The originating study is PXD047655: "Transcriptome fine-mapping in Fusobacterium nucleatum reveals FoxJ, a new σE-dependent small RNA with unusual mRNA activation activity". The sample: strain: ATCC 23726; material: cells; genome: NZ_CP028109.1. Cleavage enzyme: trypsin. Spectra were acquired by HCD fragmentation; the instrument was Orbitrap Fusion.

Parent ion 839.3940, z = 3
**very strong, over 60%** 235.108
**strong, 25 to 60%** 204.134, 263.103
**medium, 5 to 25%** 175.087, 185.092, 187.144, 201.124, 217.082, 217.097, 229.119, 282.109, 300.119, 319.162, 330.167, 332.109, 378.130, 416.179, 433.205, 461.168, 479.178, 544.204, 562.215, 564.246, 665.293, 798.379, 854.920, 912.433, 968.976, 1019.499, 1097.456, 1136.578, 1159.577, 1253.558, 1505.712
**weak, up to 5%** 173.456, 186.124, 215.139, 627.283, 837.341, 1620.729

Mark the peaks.
m/z 186.12: y2-H2O
m/z 187.14: int(TL-CO)
m/z 201.12: int(LD-CO)
m/z 204.13: y2
m/z 215.14: int(TL)
m/z 217.08: int(DT)
m/z 229.12: int(LD)
m/z 235.11: a2
m/z 263.10: b2
m/z 319.16: y3
m/z 330.17: int(TLD)
m/z 378.13: b3
m/z 416.18: y4-NH3
m/z 433.21: y4
m/z 461.17: b4-H2O
m/z 479.18: b4
m/z 562.22: b5-H2O
m/z 564.25: y5
m/z 627.28: y11 2+
m/z 665.29: y6
m/z 798.38: y14 2+
m/z 837.34: y8
m/z 854.92: y15 2+
m/z 912.43: y16 2+
m/z 968.98: y17 2+
m/z 1019.50: y18 2+
m/z 1097.46: y10
m/z 1253.56: y11

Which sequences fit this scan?
DFDTTLDLTQIRPYGDTMNDGK 0.99

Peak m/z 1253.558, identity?
m/z 1253.558 represents y11, namely the last 11 residues (RPYGDTMNDGK), charge 1+.